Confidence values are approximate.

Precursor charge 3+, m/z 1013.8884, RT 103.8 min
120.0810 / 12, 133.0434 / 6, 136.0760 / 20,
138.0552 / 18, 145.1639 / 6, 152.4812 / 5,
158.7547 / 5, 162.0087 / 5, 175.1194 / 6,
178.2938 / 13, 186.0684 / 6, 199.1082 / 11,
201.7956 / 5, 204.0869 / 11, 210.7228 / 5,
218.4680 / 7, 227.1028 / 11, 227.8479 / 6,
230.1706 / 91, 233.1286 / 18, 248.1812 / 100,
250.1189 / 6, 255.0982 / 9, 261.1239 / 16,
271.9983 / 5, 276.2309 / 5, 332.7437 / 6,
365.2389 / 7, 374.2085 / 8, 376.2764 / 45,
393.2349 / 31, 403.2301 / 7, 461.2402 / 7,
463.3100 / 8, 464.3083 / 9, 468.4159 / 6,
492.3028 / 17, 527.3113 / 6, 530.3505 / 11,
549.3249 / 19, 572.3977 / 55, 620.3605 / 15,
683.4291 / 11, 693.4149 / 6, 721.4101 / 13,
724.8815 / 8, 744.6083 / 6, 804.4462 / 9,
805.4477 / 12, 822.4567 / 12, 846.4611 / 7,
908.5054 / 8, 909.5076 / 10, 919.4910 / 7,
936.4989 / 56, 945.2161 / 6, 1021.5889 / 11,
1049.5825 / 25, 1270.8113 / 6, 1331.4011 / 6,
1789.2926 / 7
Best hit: [TMT6plex]-YVGATTNIHPYLSTMINYAQPVK[TMT6plex] (very likely, 90%)
Modified residues: a TMT 6/10/11-plex tag on the N-terminus and a TMT 6/10/11-plex tag on K23; Chemical formula: C134[13C]8H221N31[15N]2O38S; Precursor mass error: +4.2 ppm; Matched intensity: 53%; Cleavages seen: 10 of 22; Organism: Mus musculus; Neutral mass: 3038.643 Da; Order not fixed by the main ion series: H9-Q20, P21-V22
Assigned peaks:
376.2764 → y1
572.3977 → y3
393.2349 → b1
492.3028 → b2
549.3249 → b3
620.3605 → b4
721.4101 → b5
822.4567 → b6
936.4989 → b7
1049.5825 → b8
683.4291 → y4-17
804.4462 → b6-18
365.2389 → a1
464.3083 → a2
693.4149 → a5
908.5054 → a7
1021.5889 → a8
374.2085 → int(PYL)
461.2402 → int(PYLS)
136.0760 → imm(Y)
230.1706 → cleaved tag

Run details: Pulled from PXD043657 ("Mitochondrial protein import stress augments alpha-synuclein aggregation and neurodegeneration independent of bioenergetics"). The sample was obtained from Mus musculus. The sample: material: spinal cord, Triton X-100 insoluble fraction; extract: 0.5% Triton X-100 insoluble fraction. Protease for the digest: trypsin. Instrument used: Orbitrap Fusion Lumos.